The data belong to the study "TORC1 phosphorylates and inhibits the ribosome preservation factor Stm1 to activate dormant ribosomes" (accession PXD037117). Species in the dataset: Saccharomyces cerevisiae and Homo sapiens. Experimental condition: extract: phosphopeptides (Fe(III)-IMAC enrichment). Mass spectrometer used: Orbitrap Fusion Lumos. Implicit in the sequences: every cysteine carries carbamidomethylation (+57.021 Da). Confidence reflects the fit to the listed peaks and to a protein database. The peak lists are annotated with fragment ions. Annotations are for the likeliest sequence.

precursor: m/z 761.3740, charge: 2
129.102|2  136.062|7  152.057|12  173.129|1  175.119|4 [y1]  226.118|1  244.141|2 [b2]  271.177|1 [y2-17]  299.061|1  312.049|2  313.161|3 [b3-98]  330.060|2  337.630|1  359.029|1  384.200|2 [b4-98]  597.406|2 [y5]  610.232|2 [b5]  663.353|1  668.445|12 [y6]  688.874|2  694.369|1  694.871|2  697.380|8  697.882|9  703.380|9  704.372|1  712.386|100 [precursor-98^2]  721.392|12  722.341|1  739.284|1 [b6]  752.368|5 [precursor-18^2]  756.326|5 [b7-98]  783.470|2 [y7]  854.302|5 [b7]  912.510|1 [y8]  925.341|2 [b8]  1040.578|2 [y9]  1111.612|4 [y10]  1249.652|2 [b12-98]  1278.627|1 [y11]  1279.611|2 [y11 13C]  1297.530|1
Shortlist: {"RSS[Phospho]AQEDAPIVIR": "95%"}
Modifications: phosphorylation on S3
Intensity explained: 67%
Bond coverage: 8 of 12
Neutral mass: 1520.733 Da
Order taken from the database: R1-S2, P9-I12